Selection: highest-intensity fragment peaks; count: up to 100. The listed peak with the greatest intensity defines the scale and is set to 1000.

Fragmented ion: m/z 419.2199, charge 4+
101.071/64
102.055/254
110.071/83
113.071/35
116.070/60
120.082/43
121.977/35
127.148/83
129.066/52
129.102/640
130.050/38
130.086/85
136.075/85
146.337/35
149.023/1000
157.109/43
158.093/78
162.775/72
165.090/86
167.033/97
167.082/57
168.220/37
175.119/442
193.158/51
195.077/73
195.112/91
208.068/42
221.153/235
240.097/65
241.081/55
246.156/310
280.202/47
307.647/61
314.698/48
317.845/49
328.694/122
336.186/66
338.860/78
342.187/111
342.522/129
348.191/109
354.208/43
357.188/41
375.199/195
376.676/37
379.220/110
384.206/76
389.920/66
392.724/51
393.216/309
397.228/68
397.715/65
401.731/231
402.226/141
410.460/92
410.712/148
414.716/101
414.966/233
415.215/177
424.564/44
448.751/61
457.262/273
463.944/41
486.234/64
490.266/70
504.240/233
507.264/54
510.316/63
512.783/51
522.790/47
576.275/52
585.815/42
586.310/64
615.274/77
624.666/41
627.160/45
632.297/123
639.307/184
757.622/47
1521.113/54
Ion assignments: 175.119 y1+ | 246.156 y2+ | 375.199 y3+ | 504.240 y4+ | 632.297 y5+ | 157.109 b2++ | 328.694 b5++ | 393.216 b6++ | 457.262 b7++ | 348.191 b8+++ | 585.815 b9++ | 158.093 y1-NH3+ | 357.188 y3-H2O+ | 486.234 y4-H2O+ | 615.274 y5-NH3+ | 307.647 y5-H2O++ | 397.228 b3-NH3+ | 510.316 b4-NH3+ | 384.206 b6-H2O++ | 448.751 b7-NH3++ | 512.783 b8-H2O++ | 414.716 precursor-H2O++++ | 414.966 precursor-NH3++++ | 101.071 imm(Q) | 102.055 imm(E) | 415.215 precursor-NH3++++ 13C
Possible peptides:
1. RRTLEEKEQEEAR | near certain, 99%
Modified residues: none
Elemental formula: C67H116N24O26
Theoretical neutral mass: 1672.8493 Da
Precursor error: +0.7 ppm
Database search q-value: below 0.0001
Source protein: Probable ATP-dependent RNA helicase DDX23 (DDX23, Q9BUQ8)
Species: Homo sapiens
Measured neutral mass: 1672.850 Da
Stretches of unproven order: T3-E5

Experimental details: Sample organism: Homo sapiens. Conditions of this sample: treatment: untreated. The protease here was trypsin. Which instrument and fragmentation? Orbitrap Exploris 240 and HCD.